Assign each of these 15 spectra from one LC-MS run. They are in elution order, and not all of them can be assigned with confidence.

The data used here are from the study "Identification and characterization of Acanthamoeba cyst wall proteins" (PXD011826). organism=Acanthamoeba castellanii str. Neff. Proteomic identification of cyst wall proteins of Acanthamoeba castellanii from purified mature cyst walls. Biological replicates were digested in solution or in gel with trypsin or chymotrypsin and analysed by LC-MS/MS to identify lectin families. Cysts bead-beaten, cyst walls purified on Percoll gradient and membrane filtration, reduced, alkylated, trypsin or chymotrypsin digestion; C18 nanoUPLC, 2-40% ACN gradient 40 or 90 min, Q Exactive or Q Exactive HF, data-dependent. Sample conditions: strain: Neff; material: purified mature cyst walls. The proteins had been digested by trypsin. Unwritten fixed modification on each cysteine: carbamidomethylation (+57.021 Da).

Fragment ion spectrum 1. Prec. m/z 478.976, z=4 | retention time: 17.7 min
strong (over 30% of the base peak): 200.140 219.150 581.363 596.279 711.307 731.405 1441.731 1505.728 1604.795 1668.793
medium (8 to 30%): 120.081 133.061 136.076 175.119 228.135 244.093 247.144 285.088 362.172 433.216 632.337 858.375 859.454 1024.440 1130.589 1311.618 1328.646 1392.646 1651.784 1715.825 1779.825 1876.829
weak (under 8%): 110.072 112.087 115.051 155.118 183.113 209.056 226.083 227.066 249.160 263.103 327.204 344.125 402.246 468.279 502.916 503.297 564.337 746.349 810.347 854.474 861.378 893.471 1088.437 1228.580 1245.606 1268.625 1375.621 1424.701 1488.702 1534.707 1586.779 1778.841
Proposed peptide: DQYLM[+15.9949]DRDYDLHRR isolated at M+1, probability 99%
Formula: C80H122N26O27S; Species: Acanthamoeba castellanii; Neutral mass: 1911.875 Da (M+1 peak)
Fragment assignments: {"175.12": "y(1)", "468.28": "y(3)", "581.36": "y(4)", "859.45": "y(6)", "1130.59": "y(8)", "1245.61": "y(9)", "1392.65": "y(10)", "1505.73": "y(11)", "1668.79": "y(12)", "244.09": "b(2)", "564.34": "y(4)-NH3", "1228.58": "y(9)-NH3", "1328.65": "y(10)-CH4SO", "1375.62": "y(10)-NH3", "1441.73": "y(11)-CH4SO", "1488.70": "y(11)-NH3", "1604.80": "y(12)-CH4SO", "1778.84": "y(13)-H2O", "1779.83": "y(13)-NH3", "226.08": "b(2)-H2O", "227.07": "b(2)-NH3", "110.07": "Imm-H", "112.09": "Imm-R-NH3", "136.08": "Imm-Y"}

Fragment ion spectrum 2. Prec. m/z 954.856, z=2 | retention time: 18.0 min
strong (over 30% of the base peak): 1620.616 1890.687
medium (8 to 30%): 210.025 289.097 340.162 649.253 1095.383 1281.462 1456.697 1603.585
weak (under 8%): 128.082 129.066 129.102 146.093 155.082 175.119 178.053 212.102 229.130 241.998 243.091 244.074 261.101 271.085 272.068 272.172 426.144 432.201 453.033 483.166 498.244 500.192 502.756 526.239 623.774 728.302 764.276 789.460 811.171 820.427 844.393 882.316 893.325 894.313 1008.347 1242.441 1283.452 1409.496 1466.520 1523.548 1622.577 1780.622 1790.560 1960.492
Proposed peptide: unknown
Neutral mass: 1907.697 Da

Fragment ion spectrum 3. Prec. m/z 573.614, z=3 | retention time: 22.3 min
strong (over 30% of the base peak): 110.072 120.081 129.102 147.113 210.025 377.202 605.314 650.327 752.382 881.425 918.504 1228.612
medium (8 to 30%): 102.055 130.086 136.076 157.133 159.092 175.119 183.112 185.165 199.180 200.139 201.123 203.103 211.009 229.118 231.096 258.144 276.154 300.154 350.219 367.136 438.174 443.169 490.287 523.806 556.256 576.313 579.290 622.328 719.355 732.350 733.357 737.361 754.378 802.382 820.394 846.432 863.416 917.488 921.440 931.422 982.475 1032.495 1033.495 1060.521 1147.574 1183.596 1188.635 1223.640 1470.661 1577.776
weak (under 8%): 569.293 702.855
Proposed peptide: IVHNN[+0.9840]ASTEFDLTEK, probability 65%; else IVHN[+0.9840]NASTEFDLTEK, probability 35%
Species: Acanthamoeba castellanii; Neutral mass: 1717.820 Da
Fragment assignments (best match): {"147.11": "y(1)", "276.15": "y(2)", "377.20": "y(3)", "490.29": "y(4)", "605.31": "y(5)", "752.38": "y(6)", "881.43": "y(7)", "982.48": "y(8)", "350.22": "b(3)", "579.29": "b(5)", "650.33": "b(6)", "737.36": "b(7)", "129.10": "y(1)-H2O", "130.09": "y(1)-NH3", "258.14": "y(2)-H2O", "863.42": "y(7)-H2O", "820.39": "b(8)-H2O", "185.17": "a(2)", "622.33": "a(6)", "201.12": "internal DL-CO", "203.10": "internal TE-CO", "229.12": "internal DL", "231.10": "internal TE", "367.14": "internal HNN[+0.9840]", "438.17": "internal HNN[+0.9840]A", "102.06": "Imm-E", "110.07": "Imm-H", "120.08": "Imm-F"}

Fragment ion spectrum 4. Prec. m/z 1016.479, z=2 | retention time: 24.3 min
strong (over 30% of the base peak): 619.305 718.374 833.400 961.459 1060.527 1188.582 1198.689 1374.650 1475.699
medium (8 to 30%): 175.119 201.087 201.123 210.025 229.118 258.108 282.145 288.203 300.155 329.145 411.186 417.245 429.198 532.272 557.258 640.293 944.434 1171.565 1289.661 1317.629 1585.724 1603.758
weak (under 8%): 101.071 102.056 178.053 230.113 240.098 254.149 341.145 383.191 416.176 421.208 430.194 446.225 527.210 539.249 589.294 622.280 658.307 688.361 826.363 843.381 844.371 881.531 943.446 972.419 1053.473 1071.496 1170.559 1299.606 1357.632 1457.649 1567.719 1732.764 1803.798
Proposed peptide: EVAEQTGEQVQDVSDELR, probability 75%
Neutral mass: 2030.943 Da
Fragment assignments: {"175.12": "y(1)", "288.20": "y(2)", "417.25": "y(3)", "532.27": "y(4)", "619.31": "y(5)", "718.37": "y(6)", "833.40": "y(7)", "961.46": "y(8)", "1060.53": "y(9)", "1188.58": "y(10)", "1317.63": "y(11)", "1374.65": "y(12)", "1475.70": "y(13)", "1603.76": "y(14)", "229.12": "b(2)", "300.16": "b(3)", "429.20": "b(4)", "557.26": "b(5)", "658.31": "b(6)", "844.37": "b(8)", "972.42": "b(9)", "1071.50": "b(10)", "943.45": "y(8)-H2O", "944.43": "y(8)-NH3", "1171.57": "y(10)-NH3", "1299.61": "y(11)-H2O", "1357.63": "y(12)-NH3", "282.15": "b(3)-H2O", "411.19": "b(4)-H2O", "539.25": "b(5)-H2O", "640.29": "b(6)-H2O", "826.36": "b(8)-H2O", "102.06": "a(1)", "201.12": "a(2)", "201.09": "internal AE", "230.11": "internal QT", "240.10": "internal EQ-H2O", "258.11": "internal EQ", "329.15": "internal AEQ", "416.18": "internal EQTG", "430.19": "internal AEQT", "101.07": "Imm-Q"}

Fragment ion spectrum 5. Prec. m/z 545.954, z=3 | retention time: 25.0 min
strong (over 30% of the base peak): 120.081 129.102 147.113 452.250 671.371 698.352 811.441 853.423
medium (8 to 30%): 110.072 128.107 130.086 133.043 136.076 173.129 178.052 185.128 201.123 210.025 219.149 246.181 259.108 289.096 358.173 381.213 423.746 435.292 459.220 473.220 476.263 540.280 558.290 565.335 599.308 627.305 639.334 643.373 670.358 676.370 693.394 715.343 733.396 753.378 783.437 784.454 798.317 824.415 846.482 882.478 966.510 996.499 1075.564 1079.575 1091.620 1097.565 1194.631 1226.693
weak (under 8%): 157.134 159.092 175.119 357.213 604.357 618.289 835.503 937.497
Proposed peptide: HRFWALANTYEVK isolated at M+1, probability 99%
Formula: C77H111N21O19; Species: Acanthamoeba castellanii; Neutral mass: 1634.840 Da (M+1 peak)
Fragment assignments: {"147.11": "y(1)", "246.18": "y(2)", "639.33": "y(5)", "753.38": "y(6)", "824.42": "y(7)", "937.50": "y(8)", "698.35": "b(5)", "811.44": "b(6)", "882.48": "b(7)", "1097.57": "b(9)", "129.10": "y(1)-H2O", "130.09": "y(1)-NH3", "357.21": "y(3)-H2O", "540.28": "b(9)-H2O++", "670.36": "a(5)", "783.44": "a(6)", "110.07": "Imm-H", "120.08": "Imm-F", "136.08": "Imm-Y", "159.09": "Imm-W"}

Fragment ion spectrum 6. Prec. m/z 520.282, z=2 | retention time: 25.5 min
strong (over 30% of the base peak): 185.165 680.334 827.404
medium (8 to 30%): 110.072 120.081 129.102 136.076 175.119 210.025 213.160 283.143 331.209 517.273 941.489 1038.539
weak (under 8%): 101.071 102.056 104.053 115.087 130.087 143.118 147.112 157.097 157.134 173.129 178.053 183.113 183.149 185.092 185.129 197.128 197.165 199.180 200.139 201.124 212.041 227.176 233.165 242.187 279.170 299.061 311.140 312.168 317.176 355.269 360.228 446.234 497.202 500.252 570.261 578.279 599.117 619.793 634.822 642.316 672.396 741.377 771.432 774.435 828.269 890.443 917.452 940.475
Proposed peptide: VIFYADVGR, probability 99%
Formula: C49H74N12O13; Species: Acanthamoeba castellanii; Neutral mass: 1038.549 Da
Fragment assignments: {"175.12": "y(1)", "331.21": "y(3)", "446.23": "y(4)", "517.27": "y(5)", "680.33": "y(6)", "827.40": "y(7)", "213.16": "b(2)", "360.23": "b(3)", "185.17": "a(2)", "129.10": "internal VG-CO", "157.10": "internal VG", "283.14": "internal FY-CO", "311.14": "internal FY", "497.20": "internal FYAD", "120.08": "Imm-F", "136.08": "Imm-Y"}

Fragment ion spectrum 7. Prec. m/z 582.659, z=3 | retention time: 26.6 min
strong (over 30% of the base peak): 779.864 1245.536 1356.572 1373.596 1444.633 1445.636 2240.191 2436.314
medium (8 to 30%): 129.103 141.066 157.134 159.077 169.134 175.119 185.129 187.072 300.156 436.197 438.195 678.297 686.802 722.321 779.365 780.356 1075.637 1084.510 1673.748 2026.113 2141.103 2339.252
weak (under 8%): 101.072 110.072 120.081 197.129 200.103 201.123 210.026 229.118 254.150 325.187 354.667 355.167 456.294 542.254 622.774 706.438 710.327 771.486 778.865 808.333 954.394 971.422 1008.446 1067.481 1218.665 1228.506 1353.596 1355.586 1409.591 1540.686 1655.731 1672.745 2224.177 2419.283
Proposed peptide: unknown
Neutral mass: 1744.955 Da

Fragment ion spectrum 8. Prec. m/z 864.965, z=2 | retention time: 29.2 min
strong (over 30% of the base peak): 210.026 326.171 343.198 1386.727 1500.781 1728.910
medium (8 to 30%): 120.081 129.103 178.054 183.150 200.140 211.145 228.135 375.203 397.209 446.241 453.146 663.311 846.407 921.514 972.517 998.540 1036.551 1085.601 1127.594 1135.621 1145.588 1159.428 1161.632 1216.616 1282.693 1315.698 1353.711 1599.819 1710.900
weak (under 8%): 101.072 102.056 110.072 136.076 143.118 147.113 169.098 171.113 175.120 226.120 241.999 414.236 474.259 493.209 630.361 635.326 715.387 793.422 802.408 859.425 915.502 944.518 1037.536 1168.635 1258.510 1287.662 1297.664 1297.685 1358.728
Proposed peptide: NLFAFVDKYRPETK isolated at M+1, probability 99%
Formula: C81H122N20O22; Species: Acanthamoeba castellanii; Neutral mass: 1727.915 Da (M+1 peak)
Fragment assignments: {"147.11": "y(1)", "474.26": "y(4)", "630.36": "y(5)", "793.42": "y(6)", "921.51": "y(7)", "1036.55": "y(8)", "1135.62": "y(9)", "1282.69": "y(10)", "1353.71": "y(11)", "1500.78": "y(12)", "228.14": "b(2)", "375.20": "b(3)", "446.24": "b(4)", "129.10": "y(1)-H2O", "200.14": "a(2)", "343.20": "internal VDK", "102.06": "Imm-E", "120.08": "Imm-F", "136.08": "Imm-Y"}

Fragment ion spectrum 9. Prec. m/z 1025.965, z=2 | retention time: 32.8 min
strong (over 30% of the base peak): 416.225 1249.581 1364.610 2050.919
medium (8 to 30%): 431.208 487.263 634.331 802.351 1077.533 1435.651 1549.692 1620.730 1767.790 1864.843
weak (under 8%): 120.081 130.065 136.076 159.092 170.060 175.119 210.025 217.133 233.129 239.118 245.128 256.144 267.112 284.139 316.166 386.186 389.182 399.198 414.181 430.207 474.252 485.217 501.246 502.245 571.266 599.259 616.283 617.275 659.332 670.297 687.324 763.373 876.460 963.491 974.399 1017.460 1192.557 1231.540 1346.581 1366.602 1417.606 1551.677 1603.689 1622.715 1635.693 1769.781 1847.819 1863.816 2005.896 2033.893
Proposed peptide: WPFANAN[+0.9840]GDNSLEFAPGSR, probability 99%
Formula: C91H127N25O30; Species: Acanthamoeba castellanii; Neutral mass: 2049.915 Da
Fragment assignments: {"175.12": "y(1)", "416.23": "y(4)", "487.26": "y(5)", "634.33": "y(6)", "763.37": "y(7)", "876.46": "y(8)", "963.49": "y(9)", "1077.53": "y(10)", "1192.56": "y(11)", "1249.58": "y(12)", "1364.61": "y(13)", "1435.65": "y(14)", "1549.69": "y(15)", "1620.73": "y(16)", "1767.79": "y(17)", "1864.84": "y(18)", "284.14": "b(2)", "431.21": "b(3)", "502.25": "b(4)", "616.28": "b(5)", "687.32": "b(6)", "802.35": "b(7)", "974.40": "b(9)", "1417.61": "b(13)", "1635.69": "b(15)", "399.20": "y(4)-NH3", "1603.69": "y(16)-NH3", "1847.82": "y(18)-NH3", "599.26": "b(5)-NH3", "670.30": "b(6)-NH3", "256.14": "a(2)", "474.25": "a(4)", "659.33": "a(6)", "1017.46": "precursor-NH3++", "2050.92": "precursor", "217.13": "internal PF-CO", "245.13": "internal PF", "316.17": "internal PFA", "430.21": "internal PFAN", "501.25": "internal PFANA", "120.08": "Imm-F", "159.09": "Imm-W"}

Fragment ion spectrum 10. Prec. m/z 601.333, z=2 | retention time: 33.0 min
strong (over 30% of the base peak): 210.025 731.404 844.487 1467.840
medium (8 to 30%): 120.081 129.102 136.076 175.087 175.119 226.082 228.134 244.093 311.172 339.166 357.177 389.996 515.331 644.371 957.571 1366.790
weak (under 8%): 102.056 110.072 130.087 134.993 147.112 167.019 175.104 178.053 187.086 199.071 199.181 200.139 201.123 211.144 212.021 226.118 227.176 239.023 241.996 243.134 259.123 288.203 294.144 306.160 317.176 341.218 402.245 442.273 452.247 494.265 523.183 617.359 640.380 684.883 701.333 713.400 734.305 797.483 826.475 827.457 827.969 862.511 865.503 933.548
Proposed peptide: ENLLSELNIR isolated at M+1, probability 99%
Formula: C51H89N15O18; Species: Acanthamoeba castellanii; Neutral mass: 1200.651 Da (M+1 peak)
Fragment assignments: {"175.12": "y(1)", "288.20": "y(2)", "402.25": "y(3)", "515.33": "y(4)", "644.37": "y(5)", "731.40": "y(6)", "844.49": "y(7)", "957.57": "y(8)", "244.09": "b(2)", "357.18": "b(3)", "713.40": "y(6)-H2O", "826.48": "y(7)-H2O", "827.46": "y(7)-NH3", "226.08": "b(2)-H2O", "339.17": "b(3)-H2O", "452.25": "b(4)-H2O", "102.06": "a(1)", "199.18": "internal LL-CO", "200.14": "internal NL-CO", "201.12": "internal LS", "227.18": "internal LL", "228.13": "internal NL", "243.13": "internal EL", "341.22": "internal NLL"}

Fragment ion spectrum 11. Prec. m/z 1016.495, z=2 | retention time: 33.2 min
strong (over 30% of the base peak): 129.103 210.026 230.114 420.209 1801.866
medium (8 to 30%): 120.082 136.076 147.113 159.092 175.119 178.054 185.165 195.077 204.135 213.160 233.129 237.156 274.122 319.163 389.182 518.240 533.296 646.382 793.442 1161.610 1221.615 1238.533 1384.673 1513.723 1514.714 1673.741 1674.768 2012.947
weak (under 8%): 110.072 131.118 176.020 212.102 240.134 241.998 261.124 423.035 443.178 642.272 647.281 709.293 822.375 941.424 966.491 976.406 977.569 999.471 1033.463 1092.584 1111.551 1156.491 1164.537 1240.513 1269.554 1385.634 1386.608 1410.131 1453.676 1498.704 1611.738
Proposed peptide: TQKCEYEDALFLLTDGK isolated at M+1, probability 99%
Formula: C89H139N21O31S; Species: Acanthamoeba castellanii; Neutral mass: 2030.975 Da (M+1 peak)
Fragment assignments: {"147.11": "y(1)", "204.14": "y(2)", "319.16": "y(3)", "420.21": "y(4)", "533.30": "y(5)", "646.38": "y(6)", "793.44": "y(7)", "977.57": "y(9)", "1092.58": "y(10)", "1221.62": "y(11)", "1384.67": "y(12)", "1513.72": "y(13)", "1673.74": "y(14)", "1801.87": "y(15)", "230.11": "b(2)", "518.24": "b(4)", "647.28": "b(5)", "1238.53": "b(10)", "1498.70": "b(12)", "129.10": "y(1)-H2O", "212.10": "b(2)-H2O", "120.08": "Imm-F", "136.08": "Imm-Y", "1514.71": "y(13) isotope"}

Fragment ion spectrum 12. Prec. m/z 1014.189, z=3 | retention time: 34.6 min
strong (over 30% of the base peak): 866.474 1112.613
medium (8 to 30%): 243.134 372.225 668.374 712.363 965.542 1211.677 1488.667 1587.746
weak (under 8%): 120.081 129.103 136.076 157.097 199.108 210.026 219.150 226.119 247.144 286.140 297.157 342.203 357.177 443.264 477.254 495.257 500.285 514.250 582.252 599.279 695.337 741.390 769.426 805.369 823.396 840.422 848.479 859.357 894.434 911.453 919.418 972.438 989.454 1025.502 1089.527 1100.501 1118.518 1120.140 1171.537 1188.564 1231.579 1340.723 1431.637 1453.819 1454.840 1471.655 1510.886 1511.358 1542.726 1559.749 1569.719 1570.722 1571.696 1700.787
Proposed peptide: GVEANQIQANYQDGVLEVFVPTPAGAPQK, probability 75%
Neutral mass: 3039.545 Da
Fragment assignments: {"372.23": "y(3)", "443.26": "y(4)", "500.29": "y(5)", "668.37": "y(7)", "769.43": "y(8)", "866.47": "y(9)", "965.54": "y(10)", "1112.61": "y(11)", "1211.68": "y(12)", "1340.72": "y(13)", "1453.82": "y(14)", "157.10": "b(2)", "286.14": "b(3)", "357.18": "b(4)", "599.28": "b(6)", "712.36": "b(7)", "840.42": "b(8)", "911.45": "b(9)", "1025.50": "b(10)", "1188.56": "b(11)", "1431.64": "b(13)", "1488.67": "b(14)", "1587.75": "b(15)", "582.25": "b(6)-NH3", "695.34": "b(7)-NH3", "823.40": "b(8)-NH3", "894.43": "b(9)-NH3", "1171.54": "b(11)-NH3", "1471.66": "b(14)-NH3", "1569.72": "b(15)-H2O", "1570.72": "b(15)-NH3", "129.10": "a(2)", "1559.75": "a(15)", "199.11": "internal PT", "219.15": "internal VF-CO", "226.12": "internal PQ", "243.13": "internal LE", "247.14": "internal VF", "297.16": "internal APQ", "342.20": "internal VLE", "495.26": "internal PTPAGA", "120.08": "Imm-F", "136.08": "Imm-Y"}

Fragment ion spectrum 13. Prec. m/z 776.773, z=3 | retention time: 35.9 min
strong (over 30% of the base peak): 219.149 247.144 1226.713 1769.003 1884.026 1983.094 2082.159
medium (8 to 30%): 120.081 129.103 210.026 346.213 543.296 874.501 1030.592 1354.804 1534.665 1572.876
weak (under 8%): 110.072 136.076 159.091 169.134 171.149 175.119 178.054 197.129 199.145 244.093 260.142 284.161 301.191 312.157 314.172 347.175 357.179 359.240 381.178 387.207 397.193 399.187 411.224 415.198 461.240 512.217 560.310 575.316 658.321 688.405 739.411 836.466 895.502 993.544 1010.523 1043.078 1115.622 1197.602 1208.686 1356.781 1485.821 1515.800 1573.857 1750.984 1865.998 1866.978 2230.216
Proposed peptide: VFVVDPVSMKPVGVVSLTDIAR, probability 75%
Neutral mass: 2327.297 Da
Fragment assignments: {"175.12": "y(1)", "359.24": "y(3)", "575.32": "y(5)", "688.41": "y(6)", "874.50": "y(8)", "1030.59": "y(10)", "1226.71": "y(12)", "1354.80": "y(13)", "1572.88": "y(15)", "1769.00": "y(17)", "1884.03": "y(18)", "1983.09": "y(19)", "2082.16": "y(20)", "247.14": "b(2)", "346.21": "b(3)", "560.31": "b(5)", "1750.98": "y(17)-H2O", "219.15": "a(2)", "169.13": "internal PV-CO", "171.15": "internal VV-CO", "197.13": "internal PV", "199.15": "internal VV", "260.14": "internal MK", "284.16": "internal PVS", "312.16": "internal VDP", "314.17": "internal VVD", "347.18": "internal SMK", "399.19": "internal DPVS", "411.22": "internal VVDP", "415.20": "internal PVSM", "461.24": "internal FVVD", "543.30": "internal PVSMK", "120.08": "Imm-F"}

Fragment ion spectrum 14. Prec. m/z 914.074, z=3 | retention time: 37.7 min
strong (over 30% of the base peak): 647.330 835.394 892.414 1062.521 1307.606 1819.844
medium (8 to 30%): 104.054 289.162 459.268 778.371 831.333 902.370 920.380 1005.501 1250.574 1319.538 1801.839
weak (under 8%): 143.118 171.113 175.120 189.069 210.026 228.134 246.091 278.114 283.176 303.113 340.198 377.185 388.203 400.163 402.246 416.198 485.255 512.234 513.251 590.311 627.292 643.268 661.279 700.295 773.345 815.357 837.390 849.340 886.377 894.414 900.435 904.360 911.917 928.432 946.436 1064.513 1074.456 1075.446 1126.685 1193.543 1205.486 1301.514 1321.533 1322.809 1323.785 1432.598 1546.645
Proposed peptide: GLGMGGGMGMAPGMGGIGGMGLGGMGMGLGGR isolated at M+1, probability 99%
Formula: C109H187N35O33S7; Species: Acanthamoeba castellanii; Neutral mass: 2739.200 Da (M+1 peak)
Fragment assignments: {"175.12": "y(1)", "289.16": "y(3)", "402.25": "y(4)", "459.27": "y(5)", "590.31": "y(6)", "647.33": "y(7)", "778.37": "y(8)", "835.39": "y(9)", "892.41": "y(10)", "1005.50": "y(11)", "1062.52": "y(12)", "1250.57": "y(14)", "1307.61": "y(15)", "1819.84": "y(21)", "171.11": "b(2)", "228.13": "b(3)", "416.20": "b(5)", "661.28": "b(8)", "849.34": "b(10)", "920.38": "b(11)", "1074.46": "b(13)", "1205.49": "b(14)", "1319.54": "b(16)", "512.23": "b(7)-H2O", "643.27": "b(8)-H2O", "700.30": "b(9)-H2O", "831.33": "b(10)-H2O", "902.37": "b(11)-H2O", "1301.51": "b(16)-H2O", "143.12": "a(2)", "388.20": "a(5)", "189.07": "internal GM", "246.09": "internal GMG", "303.11": "internal GMGG", "400.16": "internal PGMGG", "513.25": "internal PGMGGI", "104.05": "Imm-M"}

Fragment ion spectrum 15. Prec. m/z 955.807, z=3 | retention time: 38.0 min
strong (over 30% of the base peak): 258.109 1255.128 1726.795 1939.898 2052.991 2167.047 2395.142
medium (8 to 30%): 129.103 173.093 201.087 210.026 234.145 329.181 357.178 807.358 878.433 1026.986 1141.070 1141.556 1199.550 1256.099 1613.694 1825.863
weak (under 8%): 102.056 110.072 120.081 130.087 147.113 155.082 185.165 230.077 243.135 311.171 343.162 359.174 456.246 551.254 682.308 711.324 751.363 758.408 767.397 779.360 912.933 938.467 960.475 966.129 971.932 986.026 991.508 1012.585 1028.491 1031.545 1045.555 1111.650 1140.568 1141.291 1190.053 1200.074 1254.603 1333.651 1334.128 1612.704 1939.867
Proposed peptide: AEGVIDNLLDVISTGDQARGEQSFDSK isolated at M+1, probability 99%
Formula: C120H194N34O47; Species: Acanthamoeba castellanii; Neutral mass: 2864.399 Da (M+1 peak)
Fragment assignments: {"147.11": "y(1)", "234.15": "y(2)", "711.32": "y(6)", "1612.70": "y(15)", "912.93": "y(17)++", "1939.90": "y(18)", "2052.99": "y(19)", "1026.99": "y(19)++", "1140.57": "y(21)++", "2395.14": "y(22)", "1254.60": "y(23)++", "201.09": "b(2)", "258.11": "b(3)", "357.18": "b(4)", "1141.56": "b(22)++", "129.10": "y(1)-H2O", "130.09": "y(1)-NH3", "682.31": "b(7)-NH3", "173.09": "a(2)", "329.18": "a(4)", "230.08": "internal DN", "343.16": "internal IDN", "456.25": "internal IDNL", "102.06": "Imm-E", "120.08": "Imm-F", "1141.07": "y(21)++ isotope", "1613.69": "y(15) isotope"}